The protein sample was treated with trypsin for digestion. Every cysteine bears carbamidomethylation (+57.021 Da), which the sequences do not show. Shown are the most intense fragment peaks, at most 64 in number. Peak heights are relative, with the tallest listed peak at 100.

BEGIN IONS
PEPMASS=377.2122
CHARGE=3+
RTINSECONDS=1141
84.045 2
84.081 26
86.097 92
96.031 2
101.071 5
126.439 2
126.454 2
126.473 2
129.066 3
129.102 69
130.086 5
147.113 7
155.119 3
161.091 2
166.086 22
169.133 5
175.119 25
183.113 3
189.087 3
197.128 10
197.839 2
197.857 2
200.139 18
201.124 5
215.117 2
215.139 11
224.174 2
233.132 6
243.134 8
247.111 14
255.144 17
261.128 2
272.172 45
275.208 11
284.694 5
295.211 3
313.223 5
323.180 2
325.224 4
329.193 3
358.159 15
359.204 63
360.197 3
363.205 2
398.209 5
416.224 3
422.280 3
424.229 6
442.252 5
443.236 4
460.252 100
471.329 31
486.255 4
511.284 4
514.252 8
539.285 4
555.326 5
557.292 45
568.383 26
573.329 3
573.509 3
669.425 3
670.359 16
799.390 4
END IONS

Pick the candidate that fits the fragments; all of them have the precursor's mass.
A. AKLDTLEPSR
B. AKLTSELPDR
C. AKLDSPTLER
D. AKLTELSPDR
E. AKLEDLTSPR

The answer is E, AKLEDLTSPR. Matched fragment ions of the b and y series: 4 for A, 3 for B, 3 for C, 3 for D and 7 for E.

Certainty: very high
Annotated peaks: 84.05 -> imm(E-H2O), 84.08 -> imm(K-NH3), 86.10 -> imm(L/I), 161.09 -> int(TS-CO), 175.12 -> y1, 183.11 -> b2-NH3, 189.09 -> int(TS), 197.13 -> int(LT-H2O), 200.14 -> b2, 215.14 -> int(LT), 243.13 -> int(LE), 255.14 -> y2-NH3, 272.17 -> y2, 295.21 -> b3-H2O, 313.22 -> b3, 358.16 -> int(LED), 359.20 -> y3, 460.25 -> y4, 486.26 -> int(KLED), 539.29 -> b5-H2O, 555.33 -> y5-H2O, 557.29 -> b5, 799.39 -> y7-H2O
Likely interfering peptide: VM(ox)LTTPPVKK, 3+, precursor 377.23. Ions: 147.11 -> y1, 247.11 -> b2, 275.21 -> y2, 360.20 -> b3, 471.33 -> y4, 568.38 -> y5, 669.43 -> y6